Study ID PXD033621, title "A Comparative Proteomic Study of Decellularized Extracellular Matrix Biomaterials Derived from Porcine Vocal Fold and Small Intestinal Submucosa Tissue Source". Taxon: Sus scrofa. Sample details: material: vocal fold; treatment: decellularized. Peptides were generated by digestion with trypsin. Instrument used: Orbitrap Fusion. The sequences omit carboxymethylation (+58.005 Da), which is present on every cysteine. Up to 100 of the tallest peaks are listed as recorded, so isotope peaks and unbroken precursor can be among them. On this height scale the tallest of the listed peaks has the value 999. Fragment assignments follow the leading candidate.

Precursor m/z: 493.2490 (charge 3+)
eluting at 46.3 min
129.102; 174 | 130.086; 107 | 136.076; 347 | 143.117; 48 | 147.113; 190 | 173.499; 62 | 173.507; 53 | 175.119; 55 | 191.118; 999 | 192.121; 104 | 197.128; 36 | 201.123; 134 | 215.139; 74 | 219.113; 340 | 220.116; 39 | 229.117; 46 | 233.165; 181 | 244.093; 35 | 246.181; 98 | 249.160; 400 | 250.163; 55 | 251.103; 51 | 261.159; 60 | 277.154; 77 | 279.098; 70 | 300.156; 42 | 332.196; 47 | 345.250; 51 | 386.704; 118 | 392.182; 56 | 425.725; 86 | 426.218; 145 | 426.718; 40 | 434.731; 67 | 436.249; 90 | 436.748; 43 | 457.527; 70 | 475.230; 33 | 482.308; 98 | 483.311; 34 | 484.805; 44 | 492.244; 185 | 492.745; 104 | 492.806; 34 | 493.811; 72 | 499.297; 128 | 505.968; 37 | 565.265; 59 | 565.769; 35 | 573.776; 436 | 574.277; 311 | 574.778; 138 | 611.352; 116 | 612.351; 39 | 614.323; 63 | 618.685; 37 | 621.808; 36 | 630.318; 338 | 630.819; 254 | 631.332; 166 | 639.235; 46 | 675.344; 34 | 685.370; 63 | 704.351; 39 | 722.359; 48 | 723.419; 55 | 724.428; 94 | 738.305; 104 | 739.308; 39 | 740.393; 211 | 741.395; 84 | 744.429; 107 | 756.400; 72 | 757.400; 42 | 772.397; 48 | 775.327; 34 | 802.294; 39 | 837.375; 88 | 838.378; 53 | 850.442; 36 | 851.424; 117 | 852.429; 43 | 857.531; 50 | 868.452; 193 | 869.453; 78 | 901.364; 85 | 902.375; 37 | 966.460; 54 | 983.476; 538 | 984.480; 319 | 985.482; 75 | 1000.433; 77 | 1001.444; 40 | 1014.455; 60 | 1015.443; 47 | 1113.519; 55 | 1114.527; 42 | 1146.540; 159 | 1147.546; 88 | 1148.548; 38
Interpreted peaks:
y1-H2O 129.102
y1-NH3 130.086
imm. Y 136.076
y1 147.113
a2 191.118
a2 iso1 192.121
b2 219.113
b2 iso1 220.116
internal FL-CO 233.165
internal DQ 244.093
y2 246.181
internal LY-CO 249.160
internal LY-CO iso1 250.163
internal YD-CO 251.103
internal FL 261.159
internal LY 277.154
internal YD 279.098
b3 332.196
y3 345.250
internal LYD 392.182
y7-H2O++ 425.725
y7-NH3++ 426.218
y7-NH3++ iso1 426.718
y7++ 434.731
y4 482.308
y4 iso1 483.311
y9-NH3++ 565.265
y9-NH3++ iso1 565.769
y9++ 573.776
y9++ iso1 574.277
y9++ iso2 574.778
y5 611.352
y5 iso1 612.351
y10-NH3++ 621.808
y10++ 630.318
y10++ iso1 630.819
y6 740.393
y6 iso1 741.395
y7-H2O 850.442
y7-NH3 851.424
y7-NH3 iso1 852.429
y7 868.452
y7 iso1 869.453
y8-NH3 966.460
y8 983.476
y8 iso1 984.480
y8 iso2 985.482
y9 1146.540
y9 iso1 1147.546
y9 iso2 1148.548
Possible identities:
- AFLYDQEEHVVK (secure, 99%)
Modifications: none | Calculated mass: 1476.7249 Da | Precursor error: +0.2 ppm | Matched intensity: 70% | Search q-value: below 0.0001 | Order taken from the database: A1-F2